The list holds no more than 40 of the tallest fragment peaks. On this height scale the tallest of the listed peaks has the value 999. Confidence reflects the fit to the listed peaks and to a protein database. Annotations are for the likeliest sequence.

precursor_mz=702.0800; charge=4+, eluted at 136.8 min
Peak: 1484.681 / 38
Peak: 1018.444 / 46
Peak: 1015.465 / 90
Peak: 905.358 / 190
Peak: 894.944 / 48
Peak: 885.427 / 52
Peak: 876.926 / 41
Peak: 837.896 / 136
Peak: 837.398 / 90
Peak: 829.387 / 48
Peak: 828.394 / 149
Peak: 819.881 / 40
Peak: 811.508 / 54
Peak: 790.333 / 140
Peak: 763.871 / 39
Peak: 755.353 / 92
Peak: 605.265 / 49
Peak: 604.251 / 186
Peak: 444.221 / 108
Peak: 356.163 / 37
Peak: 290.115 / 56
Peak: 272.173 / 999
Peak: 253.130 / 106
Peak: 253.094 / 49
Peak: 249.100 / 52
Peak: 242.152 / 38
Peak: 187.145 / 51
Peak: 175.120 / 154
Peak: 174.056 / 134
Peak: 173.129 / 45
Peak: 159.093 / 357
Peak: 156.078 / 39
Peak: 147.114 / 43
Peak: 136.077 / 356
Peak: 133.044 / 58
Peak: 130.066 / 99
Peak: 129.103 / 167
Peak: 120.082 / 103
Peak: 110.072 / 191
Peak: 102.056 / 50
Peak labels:
272.173	y2
159.093	immonium W
110.072	immonium H
905.358	y7
604.251	y5
175.120	y1
790.333	y6
837.896	b15^2+
444.221	y4
120.082	immonium F
133.044	immonium C(cam)
885.427	b16-H2O^2+
249.100	b2-NH3
102.056	immonium E
605.265	b5-NH3
829.387	b15-NH3^2+
1018.444	y8
242.152	internal LQ
Putative IDs:
* QHLQN(deam)PANFHNAATELLDWC(cam)GDPR (outside chance, 30%)
* QHLQ(deam)NPANFHNAATELLDWC(cam)GDPR (outside chance, 30%)
* QHLQNPANFHN(deam)AATELLDWC(cam)GDPR (outside chance, 10%)
* Q(deam)HLQNPANFHNAATELLDWC(cam)GDPR (outside chance, 5%)
The fragments leave the site open.

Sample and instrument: The sample was sourced from Homo sapiens. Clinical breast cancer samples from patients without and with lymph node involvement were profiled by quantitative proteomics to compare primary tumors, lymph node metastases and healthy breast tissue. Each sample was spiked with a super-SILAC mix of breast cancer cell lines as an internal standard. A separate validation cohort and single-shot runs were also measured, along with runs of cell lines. The sample: strain: HMEC; material: cell line. The peptides result from digestion with trypsin. MS2 fragmentation method: HCD.